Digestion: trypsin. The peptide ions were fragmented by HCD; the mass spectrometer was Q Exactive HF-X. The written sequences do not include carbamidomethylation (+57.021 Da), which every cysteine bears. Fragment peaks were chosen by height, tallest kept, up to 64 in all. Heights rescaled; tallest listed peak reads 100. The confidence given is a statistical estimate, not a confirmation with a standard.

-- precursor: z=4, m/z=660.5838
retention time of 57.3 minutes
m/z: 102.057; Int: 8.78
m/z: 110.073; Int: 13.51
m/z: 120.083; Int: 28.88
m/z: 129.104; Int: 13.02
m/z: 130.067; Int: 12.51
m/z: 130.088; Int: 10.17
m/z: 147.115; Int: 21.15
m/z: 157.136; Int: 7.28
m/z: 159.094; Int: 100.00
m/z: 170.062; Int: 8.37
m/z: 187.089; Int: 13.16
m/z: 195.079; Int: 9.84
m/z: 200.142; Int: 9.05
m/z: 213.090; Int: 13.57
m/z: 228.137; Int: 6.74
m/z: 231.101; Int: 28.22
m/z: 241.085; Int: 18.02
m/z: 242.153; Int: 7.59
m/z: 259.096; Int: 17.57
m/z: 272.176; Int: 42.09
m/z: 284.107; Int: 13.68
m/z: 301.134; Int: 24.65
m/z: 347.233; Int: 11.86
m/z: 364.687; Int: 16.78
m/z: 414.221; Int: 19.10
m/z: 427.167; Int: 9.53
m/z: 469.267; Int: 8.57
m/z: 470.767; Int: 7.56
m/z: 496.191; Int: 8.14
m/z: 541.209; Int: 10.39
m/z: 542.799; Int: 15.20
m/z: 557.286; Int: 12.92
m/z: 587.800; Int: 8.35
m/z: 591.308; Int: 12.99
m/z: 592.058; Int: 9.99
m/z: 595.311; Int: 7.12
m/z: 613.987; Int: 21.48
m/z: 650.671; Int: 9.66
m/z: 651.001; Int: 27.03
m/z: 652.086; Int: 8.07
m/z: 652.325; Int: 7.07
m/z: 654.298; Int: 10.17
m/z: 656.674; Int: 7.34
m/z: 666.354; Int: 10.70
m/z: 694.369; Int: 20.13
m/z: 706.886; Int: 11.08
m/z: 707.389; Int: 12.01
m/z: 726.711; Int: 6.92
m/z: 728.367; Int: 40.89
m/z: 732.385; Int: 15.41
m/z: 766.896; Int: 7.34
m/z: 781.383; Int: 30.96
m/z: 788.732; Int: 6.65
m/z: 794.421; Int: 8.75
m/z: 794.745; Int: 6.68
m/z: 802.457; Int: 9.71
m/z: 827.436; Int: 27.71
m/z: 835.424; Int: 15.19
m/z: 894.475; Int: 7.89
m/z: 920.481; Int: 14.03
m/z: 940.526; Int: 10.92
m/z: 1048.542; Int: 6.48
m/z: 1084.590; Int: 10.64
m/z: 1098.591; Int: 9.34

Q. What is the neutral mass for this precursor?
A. 2638.306 Da, obtained as 4 × (m/z − 1.00728).

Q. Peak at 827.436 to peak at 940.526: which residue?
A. The gap amounts to 113.090; the matching residue is leucine or isoleucine (L/I) at residue mass 113.084.

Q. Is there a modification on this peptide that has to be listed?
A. No, none to report.

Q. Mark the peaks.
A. 147.115 = y1; 347.233 = y3; 591.308 = y5; 728.367 = y6; 364.687 = y6++; 827.436 = y7; 414.221 = y7++; 940.526 = y8; 470.767 = y8++; 1098.591 = y10; 766.896 = y14++; 835.424 = y15++; 557.286 = y15+++; 920.481 = y17++; 613.987 = y17+++; 656.674 = y18+++; 694.369 = y19+++; 732.385 = y20+++; 259.096 = b2; 129.104 = y1-H2O; 130.088 = y1-NH3; 241.085 = b2-H2O; 427.167 = b3-H2O; 541.209 = b4-H2O; 654.298 = b5-H2O; 102.057 = a1; 231.101 = a2; 200.142 = int. NL-CO; 228.137 = int. NL; 242.153 = int. LQ; 301.134 = int. WN; 110.073 = H immonium; 120.083 = F immonium; 159.094 = W immonium

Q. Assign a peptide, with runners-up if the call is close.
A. EEWNLQGIHDFATSAIVHEDSLK, 0.99
Likely also present: FPIRVELNDLDASDFVK, charge 3, m/z 660.02; its peaks: 666.354 = y6; 781.383 = y7; 894.475 = y8; 1084.590 = b9